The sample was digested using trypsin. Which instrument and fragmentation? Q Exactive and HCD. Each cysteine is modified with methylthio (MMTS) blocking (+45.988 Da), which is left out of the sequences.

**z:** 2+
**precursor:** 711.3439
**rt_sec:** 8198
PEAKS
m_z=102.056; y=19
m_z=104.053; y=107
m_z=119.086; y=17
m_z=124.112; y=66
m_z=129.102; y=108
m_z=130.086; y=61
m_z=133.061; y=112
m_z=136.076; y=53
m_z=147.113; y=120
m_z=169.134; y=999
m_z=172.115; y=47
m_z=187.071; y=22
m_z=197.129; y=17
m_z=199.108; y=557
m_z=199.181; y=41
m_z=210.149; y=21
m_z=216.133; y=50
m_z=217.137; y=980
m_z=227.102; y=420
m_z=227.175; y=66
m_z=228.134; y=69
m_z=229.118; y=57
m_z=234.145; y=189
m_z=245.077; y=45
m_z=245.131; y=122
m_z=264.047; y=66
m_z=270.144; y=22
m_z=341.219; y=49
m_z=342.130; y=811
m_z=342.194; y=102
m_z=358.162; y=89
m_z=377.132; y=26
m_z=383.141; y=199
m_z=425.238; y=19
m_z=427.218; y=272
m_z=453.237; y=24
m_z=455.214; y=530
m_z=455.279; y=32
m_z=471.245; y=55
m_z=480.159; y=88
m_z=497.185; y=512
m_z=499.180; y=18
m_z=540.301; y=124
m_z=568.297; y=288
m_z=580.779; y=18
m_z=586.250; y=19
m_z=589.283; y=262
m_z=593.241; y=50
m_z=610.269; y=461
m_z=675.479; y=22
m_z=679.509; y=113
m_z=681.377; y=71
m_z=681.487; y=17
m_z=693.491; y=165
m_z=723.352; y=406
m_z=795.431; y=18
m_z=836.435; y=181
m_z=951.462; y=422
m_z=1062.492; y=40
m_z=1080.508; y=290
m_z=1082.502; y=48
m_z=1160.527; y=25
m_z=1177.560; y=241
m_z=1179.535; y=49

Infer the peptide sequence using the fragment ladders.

Given a precursor m/z of 711.3439 and a charge of 2+, the neutral mass equals 1420.673 Da.

Reading from the C-terminal end, the y series starts at water plus a proton (19.018):
y1 147.113: +128.095 = K
y2 234.145: +87.032 = S
y3 383.141: +148.996 = C(+45.99)
y4 497.185: +114.044 = N
y5 610.269: +113.084 = L/I
y6 723.352: +113.083 = L/I
y7 836.435: +113.083 = L/I
y8 951.462: +115.027 = D
y9 1080.508: +129.046 = E
y10 1177.560: +97.052 = P
Gap from the last y ion to MH+: 244.12 = a gap (could be F + P, or L/I + M, in either order)

b-ion ladder, read starting at the N-terminus, from a single proton (1.007):
b2 245.131: +244.124 = a gap (could be F + P, or L/I + M, in either order)
b 586.250: +341.119 = a gap (residues unknown)

Result: (244.124 Da)PEDLLLNCSK, incomplete where a mass is shown. L = Leu or Ile.

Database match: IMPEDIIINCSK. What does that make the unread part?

IM weighs 244.125, for the gap of 244.124.
Its calculated mass is 1420.676 Da, and the precursor gives 1420.673.

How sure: 99%
Explained peaks:
m/z 217.137: a2
m/z 342.130: internal PED
m/z 199.108: internal PE-CO
m/z 455.214: internal PEDI
m/z 497.185: y4
m/z 610.269: y5
m/z 951.462: y8
m/z 227.102: internal PE
m/z 723.352: y6
m/z 1080.508: y9
m/z 568.297: internal PEDII
m/z 589.283: y10(2+)
m/z 1177.560: y10
m/z 383.141: y3
m/z 234.145: y2
m/z 836.435: y7
m/z 245.131: b2
m/z 147.113: y1
m/z 129.102: y1-H2O
m/z 104.053: M immonium
m/z 358.162: internal EDI
m/z 480.159: y4-NH3
m/z 681.377: internal PEDIII
m/z 228.134: internal IN
m/z 227.175: internal II
m/z 264.047: internal NC
m/z 130.086: y1-NH3
m/z 229.118: internal DI
m/z 471.245: internal EDII
m/z 593.241: y5-NH3
m/z 216.133: y2-H2O
m/z 341.219: internal IIN
m/z 245.077: internal ED
m/z 199.181: internal II-CO
m/z 1062.492: y9-H2O
m/z 377.132: internal INC
m/z 1160.527: y10-NH3
m/z 586.250: b5
m/z 102.056: E immonium